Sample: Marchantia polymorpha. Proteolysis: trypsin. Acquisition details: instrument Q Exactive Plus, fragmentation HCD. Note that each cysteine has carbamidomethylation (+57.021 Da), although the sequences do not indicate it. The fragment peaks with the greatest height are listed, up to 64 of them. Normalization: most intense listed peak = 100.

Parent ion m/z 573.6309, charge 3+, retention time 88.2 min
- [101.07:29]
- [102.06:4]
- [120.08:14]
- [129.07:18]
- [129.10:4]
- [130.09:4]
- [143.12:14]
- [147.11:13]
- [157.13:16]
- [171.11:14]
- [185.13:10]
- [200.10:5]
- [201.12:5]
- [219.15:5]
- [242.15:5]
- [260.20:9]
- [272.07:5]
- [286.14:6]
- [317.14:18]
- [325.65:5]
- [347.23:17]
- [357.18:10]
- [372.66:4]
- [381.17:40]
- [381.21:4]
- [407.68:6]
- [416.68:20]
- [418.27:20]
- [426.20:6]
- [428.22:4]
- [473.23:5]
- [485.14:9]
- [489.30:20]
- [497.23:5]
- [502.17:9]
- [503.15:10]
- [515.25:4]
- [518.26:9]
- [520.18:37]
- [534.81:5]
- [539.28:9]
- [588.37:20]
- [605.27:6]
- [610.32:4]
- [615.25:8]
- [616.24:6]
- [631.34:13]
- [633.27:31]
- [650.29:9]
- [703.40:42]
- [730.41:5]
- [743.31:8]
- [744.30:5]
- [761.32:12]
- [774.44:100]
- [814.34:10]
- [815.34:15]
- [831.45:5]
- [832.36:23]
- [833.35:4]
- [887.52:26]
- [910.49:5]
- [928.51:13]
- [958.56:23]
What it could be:
#1 QCSSGLQAIADVAASIK: 99%
Modified residues: only the fixed ones | Formula: C71H123N21O26S | Error: +2.3 ppm | Explained intensity: 71% | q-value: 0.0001 | Protein match: acetyl-CoA C-acyltransferase (AXG93_4085s1170, A0A176WKD8) | Residues whose order the peaks leave open: Q1-G5
Labelled peaks: 147.11 y1, 260.20 y2, 347.23 y3, 418.27 y4, 489.30 y5, 588.37 y6, 703.40 y7, 774.44 y8, 887.52 y9, 958.56 y10, 520.18 b5, 633.27 b6, 761.32 b7, 832.36 b8, 129.10 y1-H2O, 130.09 y1-NH3, 201.12 y4-NH3^2, 534.81 y11-H2O^2, 272.07 b2-NH3, 502.17 b5-H2O, 503.15 b5-NH3, 615.25 b6-H2O, 616.24 b6-NH3, 743.31 b7-H2O, 744.30 b7-NH3, 814.34 b8-H2O, 815.34 b8-NH3, 101.07 a1, 605.27 a6, 143.12 int GL-CO, 157.13 int AI-CO, 171.11 int GL, 185.13 int AI, 200.10 int QA, 242.15 int LQ, 286.14 int ADV, 357.18 int ADVA